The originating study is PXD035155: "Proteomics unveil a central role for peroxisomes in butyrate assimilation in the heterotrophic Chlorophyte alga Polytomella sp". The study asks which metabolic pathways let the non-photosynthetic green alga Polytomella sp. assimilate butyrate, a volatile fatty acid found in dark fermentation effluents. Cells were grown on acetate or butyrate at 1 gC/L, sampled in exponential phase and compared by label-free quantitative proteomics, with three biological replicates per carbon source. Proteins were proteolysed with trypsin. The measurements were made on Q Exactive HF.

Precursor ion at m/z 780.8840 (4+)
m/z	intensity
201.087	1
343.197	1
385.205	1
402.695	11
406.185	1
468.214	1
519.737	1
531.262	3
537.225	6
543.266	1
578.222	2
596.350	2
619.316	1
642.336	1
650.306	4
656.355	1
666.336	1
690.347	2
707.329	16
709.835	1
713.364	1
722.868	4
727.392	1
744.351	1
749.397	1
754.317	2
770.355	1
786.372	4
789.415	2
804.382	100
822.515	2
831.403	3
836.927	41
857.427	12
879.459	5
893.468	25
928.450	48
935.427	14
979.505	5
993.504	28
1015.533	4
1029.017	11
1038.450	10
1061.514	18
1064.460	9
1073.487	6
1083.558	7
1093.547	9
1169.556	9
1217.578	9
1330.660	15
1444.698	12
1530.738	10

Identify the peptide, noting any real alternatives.
1. VKDIAEADFGRLELDLAEAEMPGLMAC[Carbamidomethyl]R: 0.99

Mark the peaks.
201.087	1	int. AE
343.197	1	b3+
385.205	1	int. IAEA
402.695	11	y7++
406.185	1	y3+
468.214	1	y8++
519.737	1	?
531.262	3	?
537.225	6	y4+
543.266	1	?
578.222	2	?
596.350	2	?
619.316	1	?
642.336	1	?
650.306	4	y5+
656.355	1	b6+
666.336	1	?
690.347	2	?
707.329	16	y6+
709.835	1	?
713.364	1	?
722.868	4	b13++
727.392	1	b7+
744.351	1	?
749.397	1	?
754.317	2	?
770.355	1	?
786.372	4	?
789.415	2	?
804.382	100	y7+
822.515	2	?
831.403	3	?
836.927	41	b15++
857.427	12	?
879.459	5	?
893.468	25	b16++
928.450	48	?
935.427	14	y8+
979.505	5	?
993.504	28	b18++
1015.533	4	?
1029.017	11	b19++
1038.450	10	?
1061.514	18	?
1064.460	9	y9+
1073.487	6	?
1083.558	7	?
1093.547	9	b20++
1169.556	9	?
1217.578	9	?
1330.660	15	?
1444.698	12	?
1530.738	10	?

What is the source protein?
Adenosylhomocysteinase (PPAR00522_LOCUS1099, A0A7S0UR49, Polytomella parva), residues 16 to 43.

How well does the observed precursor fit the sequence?
theoretical_mz=780.8845; error=-0.7 ppm.

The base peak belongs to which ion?
The ion y7+ accounts for m/z 804.382: the last 7 residues (PGLMACR), charge 1+.

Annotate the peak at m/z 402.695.
The annotation at m/z 402.695 is y7++, which stands for the last 7 residues (PGLMACR), charge 2+.